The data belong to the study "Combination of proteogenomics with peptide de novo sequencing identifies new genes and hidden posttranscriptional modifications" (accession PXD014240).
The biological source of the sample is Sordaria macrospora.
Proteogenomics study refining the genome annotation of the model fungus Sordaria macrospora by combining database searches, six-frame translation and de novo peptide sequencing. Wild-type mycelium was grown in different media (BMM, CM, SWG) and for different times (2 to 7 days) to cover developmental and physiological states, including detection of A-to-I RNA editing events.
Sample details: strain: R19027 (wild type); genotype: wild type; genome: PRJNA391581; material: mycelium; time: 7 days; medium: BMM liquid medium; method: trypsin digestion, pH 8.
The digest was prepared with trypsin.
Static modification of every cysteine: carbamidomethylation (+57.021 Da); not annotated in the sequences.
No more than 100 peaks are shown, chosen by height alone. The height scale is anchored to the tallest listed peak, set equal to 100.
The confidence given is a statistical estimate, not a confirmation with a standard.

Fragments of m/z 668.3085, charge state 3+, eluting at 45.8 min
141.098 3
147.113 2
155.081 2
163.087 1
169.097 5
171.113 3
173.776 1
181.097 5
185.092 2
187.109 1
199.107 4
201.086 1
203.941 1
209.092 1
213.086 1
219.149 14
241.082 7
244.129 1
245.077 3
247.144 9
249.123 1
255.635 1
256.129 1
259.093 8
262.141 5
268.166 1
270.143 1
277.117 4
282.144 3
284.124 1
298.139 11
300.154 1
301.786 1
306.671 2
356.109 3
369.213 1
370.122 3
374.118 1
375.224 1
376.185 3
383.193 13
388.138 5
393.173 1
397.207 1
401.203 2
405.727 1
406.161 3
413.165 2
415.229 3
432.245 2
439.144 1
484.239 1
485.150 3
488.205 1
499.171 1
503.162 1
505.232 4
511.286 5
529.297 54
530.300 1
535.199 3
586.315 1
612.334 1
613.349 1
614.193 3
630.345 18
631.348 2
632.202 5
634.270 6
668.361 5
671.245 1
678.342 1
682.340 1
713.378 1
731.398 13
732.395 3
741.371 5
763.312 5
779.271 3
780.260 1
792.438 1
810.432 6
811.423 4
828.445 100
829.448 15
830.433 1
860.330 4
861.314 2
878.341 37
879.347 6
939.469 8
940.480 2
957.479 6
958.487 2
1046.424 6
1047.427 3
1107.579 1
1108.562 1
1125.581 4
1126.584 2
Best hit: VFEEEEDPAEPTTPGLDK (near certain, 99%)
Modifications: none | Chemical formula: C87H131N19O35 | Monoisotopic mass: 2001.9055 Da | Precursor error: -0.9 ppm | Backbone bonds with an ion: 15 of 17 | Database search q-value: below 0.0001 | Taxon: Sordaria macrospora | Precursor neutral mass: 2001.904 Da
Annotation: 828.445 y8, 529.297 y5, 878.341 b7, 630.345 y6, 829.448 y8 iso1, 219.149 a2, 383.193 int(PGLD), 731.398 y7, 298.139 int(PAE), 247.144 b2, 259.093 int(EE), 939.469 y9-H2O, 241.082 int(EE-H2O), 1046.424 b9, 957.479 y9, 634.270 b5, 879.347 b7 iso1, 810.432 y8-H2O, 169.097 int(PA), 511.286 y5-H2O, 763.312 b6, 262.141 y2, 181.097 int(PT-H2O), 388.138 int(EEE), 277.117 int(FE), 505.232 b4, 860.330 b7-H2O, 199.107 int(PT), 1125.581 y11, 811.423 y8-NH3, 282.144 int(PTT-H2O), 376.185 b3, 535.199 int(FEEE), 356.109 int(EED-H2O), 171.113 int(GL), 245.077 int(ED), 370.122 int(EEE-H2O), 1047.427 b9 iso1, 406.161 int(FEE), 940.480 y9-H2O iso1, 147.113 y1, 185.092 int(DP-CO), 958.487 y9 iso1, 631.348 y6 iso1, 155.081 int(PG), 1126.584 y11 iso1, 432.245 y4, 306.671 y6-H2O²⁺, 413.165 int(EDPA), 374.118 int(EED), 503.162 int(EEED), 213.086 int(DP), 612.334 y6-H2O, 268.166 int(PGL), 397.207 int(PTTP), 369.213 int(TPGL), 201.086 int(AE), 284.124 int(DPA), 530.300 y5 iso1, 713.378 y7-H2O, 256.129 int(TPG), 244.129 y2-H2O, 375.224 y3, 249.123 int(FE-CO), 300.154 int(PTT)